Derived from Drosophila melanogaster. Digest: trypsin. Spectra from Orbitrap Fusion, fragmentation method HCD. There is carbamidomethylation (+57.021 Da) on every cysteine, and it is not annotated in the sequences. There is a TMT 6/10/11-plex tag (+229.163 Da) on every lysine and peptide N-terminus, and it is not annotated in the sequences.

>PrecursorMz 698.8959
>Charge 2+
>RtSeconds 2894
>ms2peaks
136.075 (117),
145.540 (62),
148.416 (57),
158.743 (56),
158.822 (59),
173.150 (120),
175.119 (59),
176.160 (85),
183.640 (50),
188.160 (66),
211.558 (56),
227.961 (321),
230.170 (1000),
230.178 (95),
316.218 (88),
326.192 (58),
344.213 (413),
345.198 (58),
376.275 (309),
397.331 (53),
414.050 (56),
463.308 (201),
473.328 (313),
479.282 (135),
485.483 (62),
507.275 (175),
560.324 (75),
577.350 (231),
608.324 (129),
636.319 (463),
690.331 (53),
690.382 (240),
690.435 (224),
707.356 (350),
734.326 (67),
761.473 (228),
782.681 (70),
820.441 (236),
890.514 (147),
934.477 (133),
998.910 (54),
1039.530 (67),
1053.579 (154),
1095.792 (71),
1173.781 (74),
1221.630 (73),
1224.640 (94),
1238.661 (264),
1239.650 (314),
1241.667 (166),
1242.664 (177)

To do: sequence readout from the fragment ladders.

The precursor appears at m/z 698.8959 with charge 2+; its neutral mass is 1395.777 Da.

y series from the C-terminal end, starting value H2O + H+ (19.018):
y1 376.275: +357.257 = K(+229.16)
y2 463.308: +87.033 = S
y3 577.350: +114.042 = N
y4 690.435: +113.085 = L/I
y5 761.473: +71.038 = A
y6 890.514: +129.041 = E
y7 1053.579: +163.065 = Y
What remains between the final y ion and the whole peptide (MH+)? 343.21 = N with the terminal +229.16

The b series is read from the N-terminus and starts from a proton (1.007):
b1 344.213: +343.206 = N with the terminal +229.16
b2 507.275: +163.062 = Y
b3 636.319: +129.044 = E
b4 707.356: +71.037 = A
b5 820.441: +113.085 = L/I
b6 934.477: +114.036 = N
From the end of the b ladder to the whole peptide (MH+, less water): 444.30 = tentatively K(+229.16) + S, order unknown

Peptide matched to the spectrum: NYEALNSK, computed mass 1395.776 Da. The mass differences alone cannot distinguish L from I.

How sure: 99%
Peak annotations: Y immonium 136.075, intact tag 230.170, a_1 316.218, b_1 344.213, y_1 376.275, y_2 463.308, a_2 479.282, b_2 507.275, y_3-NH3 560.324, y_3 577.350, a_3 608.324, b_3 636.319, b_4-NH3 690.331, precursor-NH3 2+ 690.382, y_4 690.435, b_4 707.356, y_5 761.473, b_5 820.441, y_6 890.514, b_6 934.477, y_7 1053.579